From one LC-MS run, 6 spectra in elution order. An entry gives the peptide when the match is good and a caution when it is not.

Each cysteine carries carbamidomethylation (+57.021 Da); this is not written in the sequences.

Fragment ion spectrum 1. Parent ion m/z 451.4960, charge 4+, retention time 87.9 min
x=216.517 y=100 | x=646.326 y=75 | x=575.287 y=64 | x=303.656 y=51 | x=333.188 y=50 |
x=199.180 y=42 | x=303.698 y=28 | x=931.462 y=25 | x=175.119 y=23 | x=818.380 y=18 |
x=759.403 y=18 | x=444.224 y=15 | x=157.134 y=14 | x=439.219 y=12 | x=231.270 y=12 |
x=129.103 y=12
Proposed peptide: MKNEMLALILAGGQGTR
Probability correct: 0.90
Monoisotopic mass: 1801.9543 Da
Protein: Glucose-1-phosphate adenylyltransferase (glgC, Q8DT53)
Residues: 1-17
Precursor neutral mass: 1801.955 Da
Order not shown by the fragments: M1-A7, G12-Q14, G15-T16
Ions assigned:
175.12  y(1)
333.19  y(3)
444.22  y(4)-NH3
575.29  y(6)
646.33  y(7)
759.40  y(8)
818.38  b(7)
931.46  b(8)

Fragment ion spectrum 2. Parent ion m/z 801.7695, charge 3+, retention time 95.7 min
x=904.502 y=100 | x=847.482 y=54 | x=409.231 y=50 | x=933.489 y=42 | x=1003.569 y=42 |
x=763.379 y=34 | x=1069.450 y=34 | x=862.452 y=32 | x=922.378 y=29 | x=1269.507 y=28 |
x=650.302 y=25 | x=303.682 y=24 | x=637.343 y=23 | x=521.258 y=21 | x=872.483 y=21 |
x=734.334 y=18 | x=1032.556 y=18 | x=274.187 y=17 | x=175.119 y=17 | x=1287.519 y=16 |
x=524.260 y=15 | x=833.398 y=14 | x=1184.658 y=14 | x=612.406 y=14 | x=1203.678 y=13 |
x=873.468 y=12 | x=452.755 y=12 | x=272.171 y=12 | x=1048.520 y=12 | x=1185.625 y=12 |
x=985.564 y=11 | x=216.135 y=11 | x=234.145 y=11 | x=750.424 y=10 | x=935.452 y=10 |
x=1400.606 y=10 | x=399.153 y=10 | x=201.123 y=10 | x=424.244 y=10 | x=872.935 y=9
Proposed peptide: SKIIGIDLGTTNSAVAVLEGTESK
Probability correct: 0.90
Monoisotopic mass: 2402.2904 Da
Protein: Chaperone protein DnaK (dnaK, O06942)
Residues: 2-25
Precursor neutral mass: 2402.287 Da
Order not shown by the fragments: S1-K2, I3-I6, D7-A14, G20-E22, S23-K24
Ions assigned:
216.14  b(2)
234.15  y(2)
521.26  y(5)
612.41  b(6)
650.30  y(6)
763.38  y(7)
862.45  y(8)
933.49  y(9)
1032.56  y(10)

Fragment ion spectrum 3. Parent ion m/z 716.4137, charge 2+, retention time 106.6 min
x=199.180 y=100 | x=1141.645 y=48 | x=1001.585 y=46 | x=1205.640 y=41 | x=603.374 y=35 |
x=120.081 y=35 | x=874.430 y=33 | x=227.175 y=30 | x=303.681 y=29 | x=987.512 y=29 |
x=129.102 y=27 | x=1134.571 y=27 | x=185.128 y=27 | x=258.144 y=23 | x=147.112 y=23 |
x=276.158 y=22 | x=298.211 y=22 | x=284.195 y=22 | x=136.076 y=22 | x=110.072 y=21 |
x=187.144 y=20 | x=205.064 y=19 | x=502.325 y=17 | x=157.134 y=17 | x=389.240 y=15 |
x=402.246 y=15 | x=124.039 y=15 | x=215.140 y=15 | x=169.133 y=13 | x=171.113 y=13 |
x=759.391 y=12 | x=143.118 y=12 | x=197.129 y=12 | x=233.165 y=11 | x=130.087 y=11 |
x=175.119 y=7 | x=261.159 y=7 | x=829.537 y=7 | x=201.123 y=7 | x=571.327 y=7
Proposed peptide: ILGM[+15.9949]GDLLTLIEK
Probability correct: 0.90
Monoisotopic mass: 1430.8055 Da
Protein: Signal recognition particle protein (ffh, Q54431)
Residues: 295-307
Precursor neutral mass: 1430.813 Da
Order not shown by the fragments: G5-D6
Ions assigned:
129.10  y(1)-H2O
130.09  y(1)-NH3
143.12  int. LG-CO
147.11  y(1)
171.11  int. LG
187.14  int. LT-CO
197.13  int. LT-H2O
199.18  a(2)
205.06  int. GM[+15.9949]
215.14  int. LT
227.18  b(2)
258.14  y(2)-H2O
276.16  y(2)
284.20  b(3)
389.24  y(3)
502.33  y(4)
603.37  y(5)
829.54  y(7)
1001.59  y(9)
1141.65  y(11)-CH4SO
1205.64  y(11)

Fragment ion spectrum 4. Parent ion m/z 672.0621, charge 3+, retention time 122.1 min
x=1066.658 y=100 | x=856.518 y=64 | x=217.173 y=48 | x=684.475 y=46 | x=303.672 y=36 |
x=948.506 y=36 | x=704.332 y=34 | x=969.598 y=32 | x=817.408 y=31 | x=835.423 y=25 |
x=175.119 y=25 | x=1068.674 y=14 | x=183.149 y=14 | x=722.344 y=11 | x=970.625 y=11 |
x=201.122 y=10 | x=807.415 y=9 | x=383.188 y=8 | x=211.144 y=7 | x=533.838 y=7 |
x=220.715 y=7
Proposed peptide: HPDLTASLLPLGDGLLLIR
Probability correct: 0.90
Monoisotopic mass: 2013.1623 Da
Protein: tRNA 5-hydroxyuridine methyltransferase (trmR, A0AAX1K693)
Residues: 207-225
Precursor neutral mass: 2013.164 Da
Order not shown by the fragments: H1-S7, G12-D13, G14-I18
Ions assigned:
175.12  y(1)
183.15  int. LP-CO
201.12  int. SL
211.14  int. LP
383.19  int. PLGD
533.84  y(10)++
684.48  y(6)
704.33  b(7)-H2O
722.34  b(7)
817.41  b(8)-H2O
835.42  b(8)
856.52  y(8)
948.51  b(9)
969.60  y(9)
1066.66  y(10)

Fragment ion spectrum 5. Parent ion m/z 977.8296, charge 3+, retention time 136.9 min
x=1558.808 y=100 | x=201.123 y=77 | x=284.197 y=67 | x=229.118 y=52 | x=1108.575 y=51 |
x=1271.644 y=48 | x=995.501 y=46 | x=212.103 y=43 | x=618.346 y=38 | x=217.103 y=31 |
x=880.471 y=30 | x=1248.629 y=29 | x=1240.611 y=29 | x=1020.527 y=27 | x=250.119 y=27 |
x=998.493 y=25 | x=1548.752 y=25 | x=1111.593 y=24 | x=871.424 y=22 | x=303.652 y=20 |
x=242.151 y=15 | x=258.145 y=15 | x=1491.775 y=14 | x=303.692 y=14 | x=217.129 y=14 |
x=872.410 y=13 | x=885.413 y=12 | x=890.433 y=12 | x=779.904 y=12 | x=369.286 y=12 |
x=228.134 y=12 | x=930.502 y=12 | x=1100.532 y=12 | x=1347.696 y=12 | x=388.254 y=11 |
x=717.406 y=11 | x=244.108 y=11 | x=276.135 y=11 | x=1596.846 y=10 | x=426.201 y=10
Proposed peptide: LGSINSM[+15.9949]GLPNLGINYYLDYVTELQK
Probability correct: 0.90
Monoisotopic mass: 2930.4736 Da
Protein: Dihydroorotate dehydrogenase (pyrD, Q8DVA1)
Residues: 65-90
Precursor neutral mass: 2930.467 Da
Order not shown by the fragments: L1-S3, I4-N11, L12-I14, N15-Y16, T22-E23, L24-K26
Ions assigned:
258.15  b(3)
284.20  int. LGI
388.25  y(3)
618.35  y(5)
717.41  y(6)
871.42  b(9)-H2O
872.41  b(9)-NH3
880.47  y(7)
995.50  y(8)
1100.53  b(11)
1108.58  y(9)
1271.64  y(10)
1548.75  y(12)

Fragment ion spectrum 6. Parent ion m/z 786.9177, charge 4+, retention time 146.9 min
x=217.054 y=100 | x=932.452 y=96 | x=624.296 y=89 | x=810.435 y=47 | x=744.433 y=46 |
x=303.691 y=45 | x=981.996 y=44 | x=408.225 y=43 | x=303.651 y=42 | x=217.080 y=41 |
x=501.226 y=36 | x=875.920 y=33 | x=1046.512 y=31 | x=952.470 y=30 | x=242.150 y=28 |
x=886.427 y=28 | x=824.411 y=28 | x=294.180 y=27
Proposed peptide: ADSQVITLLLQVLDDGRLTDGQGNTINFK
Probability correct: 0.60
Precursor neutral mass: 3143.642 Da
Ions assigned:
294.18  y(2)
408.23  y(3)
501.23  b(5)
810.44  b(8)-H2O
875.92  y(16)++
932.45  y(17)++
982.00  y(18)++

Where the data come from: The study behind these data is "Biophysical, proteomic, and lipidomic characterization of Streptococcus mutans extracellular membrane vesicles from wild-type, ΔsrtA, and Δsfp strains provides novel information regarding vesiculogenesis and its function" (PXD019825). Sample species: Streptococcus mutans serotype C. Conditions of this sample: material: cytoplasmic membrane; medium: Terleckyj defined medium; genotype: wild type. The digest was prepared with trypsin. MS used: Q Exactive HF.